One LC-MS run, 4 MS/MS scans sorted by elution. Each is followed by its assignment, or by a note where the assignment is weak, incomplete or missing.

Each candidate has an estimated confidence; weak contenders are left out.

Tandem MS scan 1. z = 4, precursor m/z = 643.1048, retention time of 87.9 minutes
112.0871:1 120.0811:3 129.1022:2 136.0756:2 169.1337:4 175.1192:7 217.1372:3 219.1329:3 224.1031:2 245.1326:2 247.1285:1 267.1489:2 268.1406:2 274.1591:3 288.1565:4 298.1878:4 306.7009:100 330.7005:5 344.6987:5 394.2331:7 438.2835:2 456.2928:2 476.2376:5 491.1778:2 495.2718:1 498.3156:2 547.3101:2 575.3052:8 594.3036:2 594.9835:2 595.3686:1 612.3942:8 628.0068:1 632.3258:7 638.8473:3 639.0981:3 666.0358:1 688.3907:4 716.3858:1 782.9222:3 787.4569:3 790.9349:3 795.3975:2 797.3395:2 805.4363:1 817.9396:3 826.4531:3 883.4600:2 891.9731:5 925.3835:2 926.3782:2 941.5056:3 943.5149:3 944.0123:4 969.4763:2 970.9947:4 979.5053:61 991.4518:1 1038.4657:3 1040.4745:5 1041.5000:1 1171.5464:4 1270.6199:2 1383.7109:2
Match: [-17.0265]-QRAHVIVMAATNRPNSIDPALRR - 0.90
Modified residues: cyclisation to pyroglutamate on the N-terminus; Formula: C109H185N39O31S; Calculated mass: 2568.3819 Da; Precursor error: +3.2 ppm
Matched peaks: imm. R-17 at 112.0871 | y1 at 175.1192 | b2 at 268.1406 | b5^2 at 288.1565 | y5-17^2 at 298.1878 | y5^2 at 306.7009 | b6^2 at 344.6987 | b7^2 at 394.2331 | int. PALR at 438.2835 | b4 at 476.2376 | b9^2 at 495.2718 | y4-17 at 498.3156 | a5 at 547.3101 | b5 at 575.3052 | y16^3 at 594.9835 | y5-17 at 595.3686 | y5 at 612.3942 | y17^3 at 628.0068 | prec-17^4 at 638.8473 | prec-17^4 isotope at 639.0981 | b6 at 688.3907 | b13^2 at 716.3858 | b7 at 787.4569 | y14^2 at 790.9349 | y15-17^2 at 817.9396 | y15^2 at 826.4531 | y16-17^2 at 883.4600 | y16^2 at 891.9731 | y17^2 at 941.5056 | b18-17^2 at 970.9947 | b18^2 at 979.5053

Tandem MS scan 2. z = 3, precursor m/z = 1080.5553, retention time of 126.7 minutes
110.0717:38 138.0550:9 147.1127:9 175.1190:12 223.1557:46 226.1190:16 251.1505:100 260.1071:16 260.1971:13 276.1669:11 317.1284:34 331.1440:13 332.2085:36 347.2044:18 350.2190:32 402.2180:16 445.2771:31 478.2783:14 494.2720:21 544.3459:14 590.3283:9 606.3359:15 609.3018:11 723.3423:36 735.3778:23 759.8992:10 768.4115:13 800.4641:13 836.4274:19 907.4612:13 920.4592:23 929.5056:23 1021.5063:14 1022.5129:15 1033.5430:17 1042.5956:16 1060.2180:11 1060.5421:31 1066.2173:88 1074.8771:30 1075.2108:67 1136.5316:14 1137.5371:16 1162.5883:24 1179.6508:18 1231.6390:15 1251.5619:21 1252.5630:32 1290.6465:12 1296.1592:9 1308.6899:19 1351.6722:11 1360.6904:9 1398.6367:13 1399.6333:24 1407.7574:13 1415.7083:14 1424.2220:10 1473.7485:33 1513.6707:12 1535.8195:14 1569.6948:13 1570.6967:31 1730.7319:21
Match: HLVQQEGQLEQQ[+0.9840]ERQVEHLEQQVGQLK - 0.35; else HLVQQEGQLEQQERQ[+0.9840]VEHLEQQVGQLK - 0.25; else HLVQQEGQLEQQERQVEHLEQQVGQLK at M+1 - 0.25; else HLVQQEGQLEQQER[+0.9840]QVEHLEQQVGQLK - 0.10
Matched peaks (top candidate): imm. H at 110.0717 | y1 at 147.1127 | a2 at 223.1557 | b2 at 251.1505 | y2 at 260.1971 | b3-18 at 332.2085 | b3 at 350.2190 | y4 at 445.2771 | b4 at 478.2783 | y5 at 544.3459 | y10^2 at 590.3283 | b5 at 606.3359 | b6 at 735.3778 | y13-17^2 at 759.8992 | y13^2 at 768.4115 | y7 at 800.4641 | b8 at 920.4592 | y8 at 929.5056 | b9 at 1033.5430 | y9 at 1042.5956 | prec-17^3 at 1074.8771 | prec-17^3 isotope at 1075.2108 | b10 at 1162.5883 | y10 at 1179.6508 | b11 at 1290.6465 | y11 at 1308.6899 | y12 at 1407.7574 | y13 at 1535.8195
Likely co-fragmented peptide: VC[+57.0215]GLC[+57.0215]GNFDDNAINDFATR [z=2] - y1 at 175.1190 | b2 at 260.1071 | y2 at 276.1669 | b3 at 317.1284 | y3 at 347.2044 | y4 at 494.2720 | y5 at 609.3018 | y6 at 723.3423 | y7 at 836.4274 | y8 at 907.4612 | y9 at 1021.5063 | y10 at 1136.5316 | y11 at 1251.5619 | y12 at 1398.6367 | y14 at 1569.6948

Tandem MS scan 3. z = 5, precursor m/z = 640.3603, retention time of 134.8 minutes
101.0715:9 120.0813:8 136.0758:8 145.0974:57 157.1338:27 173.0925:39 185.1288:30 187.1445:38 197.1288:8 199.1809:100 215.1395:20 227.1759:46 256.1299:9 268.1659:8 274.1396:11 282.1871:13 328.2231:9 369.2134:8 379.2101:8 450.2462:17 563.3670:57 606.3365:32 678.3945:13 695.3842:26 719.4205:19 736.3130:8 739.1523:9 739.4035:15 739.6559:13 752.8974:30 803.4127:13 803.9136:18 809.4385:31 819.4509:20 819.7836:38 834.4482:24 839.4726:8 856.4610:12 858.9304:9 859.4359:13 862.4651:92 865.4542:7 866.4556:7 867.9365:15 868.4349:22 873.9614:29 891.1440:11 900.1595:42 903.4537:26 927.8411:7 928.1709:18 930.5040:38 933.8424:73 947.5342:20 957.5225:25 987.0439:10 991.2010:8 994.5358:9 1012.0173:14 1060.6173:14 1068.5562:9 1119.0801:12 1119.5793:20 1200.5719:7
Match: ILTATIENNRVILEIDNARLAADDFRLK - 0.99
Modified residues: none; Formula: C140H237N41O44; Calculated mass: 3196.7568 Da; Precursor error: +2.6 ppm
Matched peaks: imm. F at 120.0813 | int. TA-28 at 145.0974 | int. LA-28 at 157.1338 | int. TA at 173.0925 | int. LA at 185.1288 | int. LT-28 at 187.1445 | int. LT-18 at 197.1288 | a2 at 199.1809 | int. LT at 215.1395 | b2 at 227.1759 | int. TAT-18 at 256.1299 | int. TAT at 274.1396 | y4^2 at 282.1871 | b3 at 328.2231 | y4 at 563.3670 | y5 at 678.3945 | y12^2 at 695.3842 | y13^2 at 752.8974 | y14^2 at 809.4385 | y21^3 at 819.4509 | y21^3 isotope at 819.7836 | y22^3 at 862.4651 | y15-17^2 at 865.4542 | y15^2 at 873.9614 | y23^3 at 900.1595 | b25^3 at 928.1709 | y16^2 at 930.5040 | y24^3 at 933.8424 | y25^3 at 957.5225 | y17^2 at 987.0439 | y26^3 at 991.2010

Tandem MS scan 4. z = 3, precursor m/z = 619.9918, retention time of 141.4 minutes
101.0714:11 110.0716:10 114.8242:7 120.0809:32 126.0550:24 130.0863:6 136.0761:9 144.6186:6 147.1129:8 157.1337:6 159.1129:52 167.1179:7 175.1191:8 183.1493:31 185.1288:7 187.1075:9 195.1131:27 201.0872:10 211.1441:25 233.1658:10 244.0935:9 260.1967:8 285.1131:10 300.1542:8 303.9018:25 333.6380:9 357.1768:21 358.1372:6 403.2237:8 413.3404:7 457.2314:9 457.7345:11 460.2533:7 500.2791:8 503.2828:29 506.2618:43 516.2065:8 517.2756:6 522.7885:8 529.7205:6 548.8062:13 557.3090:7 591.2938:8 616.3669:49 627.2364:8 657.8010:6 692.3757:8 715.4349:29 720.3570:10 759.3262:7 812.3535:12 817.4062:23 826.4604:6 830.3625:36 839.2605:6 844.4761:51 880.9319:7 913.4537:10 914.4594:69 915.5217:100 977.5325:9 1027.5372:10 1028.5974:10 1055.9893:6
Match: SVQNDSQAIAEVLN[+0.9840]QLK - 0.55; else SVQNDSQAIAEVLNQ[+0.9840]LK - 0.40
Matched peaks (top candidate): imm. Q at 101.0714 | y1-17 at 130.0863 | y1 at 147.1129 | a2 at 159.1129 | b2 at 187.1075 | y2 at 260.1967 | int. AEV at 300.1542 | int. LN[+0.9840]Q at 357.1768 | int. QND at 358.1372 | int. EVLN[+0.9840] at 457.2314 | y4 at 503.2828 | y5 at 616.3669 | y6 at 715.4349 | b7 at 759.3262 | b8-18 at 812.3535 | y7-18 at 826.4604 | b8 at 830.3625 | y7 at 844.4761 | y8 at 915.5217 | y9 at 1028.5974

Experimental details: The sample was obtained from Homo sapiens. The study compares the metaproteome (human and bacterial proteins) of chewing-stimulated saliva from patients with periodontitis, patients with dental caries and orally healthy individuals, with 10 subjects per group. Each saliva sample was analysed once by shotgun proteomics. Saliva lysed in guanidine/TCEP/chloroacetamide, heated, sonicated, digested with LysC and trypsin, C18 Sep-Pak desalted; 2 h nano-LC on 50 cm C18 column, Q Exactive HF, positive mode, top12 DDA HCD. Conditions of this sample: material: stimulated saliva; extract: LysC and trypsin digest; method: nano-LC C18 reversed phase, Q Exactive HF, top12 DDA HCD. Digestion was done with trypsin. Note that fragmentation was by HCD.